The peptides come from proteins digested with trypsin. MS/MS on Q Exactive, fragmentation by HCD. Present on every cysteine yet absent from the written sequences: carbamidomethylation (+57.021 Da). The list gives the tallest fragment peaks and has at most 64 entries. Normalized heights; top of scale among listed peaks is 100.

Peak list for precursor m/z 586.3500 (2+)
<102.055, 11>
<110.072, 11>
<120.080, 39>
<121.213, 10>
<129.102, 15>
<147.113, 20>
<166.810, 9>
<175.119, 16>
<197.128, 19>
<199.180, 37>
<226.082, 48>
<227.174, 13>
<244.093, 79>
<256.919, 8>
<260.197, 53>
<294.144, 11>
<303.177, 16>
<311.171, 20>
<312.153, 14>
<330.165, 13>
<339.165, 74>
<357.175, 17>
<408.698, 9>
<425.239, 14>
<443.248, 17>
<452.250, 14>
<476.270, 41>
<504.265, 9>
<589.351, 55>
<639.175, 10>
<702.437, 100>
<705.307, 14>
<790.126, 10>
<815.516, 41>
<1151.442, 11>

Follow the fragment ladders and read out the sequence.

The neutral mass of the precursor (m/z 586.3500, 2+) is 1170.685 Da.

y ions read from the C-terminal end; the starting point is water plus a proton (19.018):
y1 147.113: +128.095 = K
y2 260.197: +113.084 = L/I
y4 476.270: +216.073 = possibly D + T, or E + S (order not shown)
y5 589.351: +113.081 = L/I
y6 702.437: +113.086 = L/I
y7 815.516: +113.079 = L/I
Spacing between the final y ion and MH+: 356.18 = a gap that this step does not resolve

The b ions, taken from the N-terminus, build up from a proton (1.007):
b2 244.093: +243.086 = possibly D + Q, or E + N, or G + W (order not shown)
b3 357.175: +113.082 = L/I

What the steps support is [gap 243.086]LLLL[gap 216.073]LK; they leave the rest open. L stands for leucine or isoleucine, which have the same mass.

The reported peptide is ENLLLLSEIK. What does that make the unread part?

243.086 Da is EN, whose residues add up to 243.086.
216.073 Da is SE, whose residues add up to 216.075.
Total: 1170.686 Da calculated, 1170.685 Da from the precursor.

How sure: 99%
Marked peaks: {"102.055": "a1", "129.102": "y1-H2O", "147.113": "y1", "199.180": "internal LL-CO", "226.082": "b2-H2O", "227.174": "internal LL", "244.093": "b2", "260.197": "y2", "312.153": "internal LSE-H2O", "330.165": "internal LSE", "339.165": "b3-H2O", "357.175": "b3", "443.248": "internal LLSE", "452.250": "b4-H2O", "476.270": "y4", "589.351": "y5", "702.437": "y6", "815.516": "y7"}